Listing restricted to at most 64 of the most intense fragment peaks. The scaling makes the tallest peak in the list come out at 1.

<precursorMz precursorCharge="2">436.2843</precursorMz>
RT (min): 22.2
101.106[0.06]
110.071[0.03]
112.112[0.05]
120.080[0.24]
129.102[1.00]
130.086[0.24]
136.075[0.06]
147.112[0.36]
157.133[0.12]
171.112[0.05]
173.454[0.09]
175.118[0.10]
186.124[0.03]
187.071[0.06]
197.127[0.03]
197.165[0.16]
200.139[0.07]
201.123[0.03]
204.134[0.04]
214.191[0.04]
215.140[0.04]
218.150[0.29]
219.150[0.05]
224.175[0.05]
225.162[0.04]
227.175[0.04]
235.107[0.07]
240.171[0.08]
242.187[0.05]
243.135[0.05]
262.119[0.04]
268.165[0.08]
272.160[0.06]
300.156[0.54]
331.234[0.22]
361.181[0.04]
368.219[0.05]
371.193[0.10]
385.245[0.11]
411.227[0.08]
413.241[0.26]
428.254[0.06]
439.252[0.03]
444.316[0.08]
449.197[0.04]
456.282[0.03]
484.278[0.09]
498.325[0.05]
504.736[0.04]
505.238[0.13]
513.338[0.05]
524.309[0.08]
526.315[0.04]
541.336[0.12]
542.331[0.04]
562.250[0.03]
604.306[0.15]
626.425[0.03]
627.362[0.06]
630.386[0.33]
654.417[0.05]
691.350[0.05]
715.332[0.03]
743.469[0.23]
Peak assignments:
ion	m/z
y1	147.112
y2	218.150
y3	331.234
y4	444.316
y6	630.386
y7	743.469
b2	242.187
b4	428.254
b5	541.336
b6	654.417
y1-H2O	129.102
y1-NH3	130.086
y2-H2O	200.139
y2-NH3	201.123
b2-H2O	224.175
b2-NH3	225.162
b4-NH3	411.227
b5-NH3	524.309
a1	101.106
a2	214.191
a5	513.338
a6	626.425
internal LGE	300.156
internal LGEI	413.241
Best match: KLGEILAK (firm)
Modifications: none; Monoisotopic mass: 870.5539 Da; Precursor error: +0.2 ppm; Share of listed intensity explained: 62%; Cleavages seen: 6 of 7; Protein match: Large ribosomal subunit protein uL13 (rplM, D5R9X0); Residues: 90-97; Protein's organism: Fusobacterium nucleatum; Observed mass: 870.554 Da; Order taken from the database: G3-E4

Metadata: Organism of origin: Fusobacterium nucleatum subsp. nucleatum ATCC 23726. The sample: strain: ATCC 23726. Digestion of the proteins employed trypsin. The measurements used Orbitrap Fusion as the mass spectrometer and HCD for fragmentation.